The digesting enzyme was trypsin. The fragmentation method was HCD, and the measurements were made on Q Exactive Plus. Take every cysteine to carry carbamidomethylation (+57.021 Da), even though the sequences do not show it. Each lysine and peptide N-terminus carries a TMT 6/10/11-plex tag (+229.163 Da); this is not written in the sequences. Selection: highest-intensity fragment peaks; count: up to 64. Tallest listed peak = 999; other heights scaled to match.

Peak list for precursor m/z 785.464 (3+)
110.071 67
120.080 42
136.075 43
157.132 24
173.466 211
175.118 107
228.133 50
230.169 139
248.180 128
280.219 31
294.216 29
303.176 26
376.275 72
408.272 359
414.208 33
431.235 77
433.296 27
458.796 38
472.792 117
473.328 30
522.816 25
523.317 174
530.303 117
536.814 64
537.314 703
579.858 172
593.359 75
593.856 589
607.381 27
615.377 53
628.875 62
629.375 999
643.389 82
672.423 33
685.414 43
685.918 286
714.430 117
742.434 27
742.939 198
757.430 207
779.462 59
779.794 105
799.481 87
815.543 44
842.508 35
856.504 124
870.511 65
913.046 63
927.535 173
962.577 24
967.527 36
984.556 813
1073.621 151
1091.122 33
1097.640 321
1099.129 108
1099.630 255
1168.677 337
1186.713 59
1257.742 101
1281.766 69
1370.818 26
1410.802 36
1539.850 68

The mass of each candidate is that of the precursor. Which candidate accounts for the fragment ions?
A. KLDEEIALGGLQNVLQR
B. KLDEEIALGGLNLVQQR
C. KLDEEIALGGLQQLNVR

Candidate B, KLDEEIALGGLNLVQQR. A count of matched b and y ions gives 26 for A, 32 for B and 25 for C.

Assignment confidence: 99%
Ion assignments: y1 at 175.118, internal LN at 228.133, tag ion at 230.169, b1^2 at 294.216, y2 at 303.176, b3^2 at 408.272, y3-NH3 at 414.208, y3 at 431.235, b4^2 at 472.792, y4 at 530.303, b5^2 at 537.314, b6^2 at 593.856, b7^2 at 629.375, y5 at 643.389, b8^2 at 685.918, b9^2 at 714.430, b10^2 at 742.939, y6 at 757.430, parent-H2O^3 at 779.462, parent-NH3^3 at 779.794, b11^2 at 799.481, b3 at 815.543, b12^2 at 856.504, y7 at 870.511, b13^2 at 913.046, y8 at 927.535, b14^2 at 962.577, y9-NH3 at 967.527, y9 at 984.556, b5 at 1073.621, y10 at 1097.640, y11 at 1168.677, b6 at 1186.713, b7 at 1257.742, y12 at 1281.766, b8 at 1370.818, y13 at 1410.802, y14 at 1539.850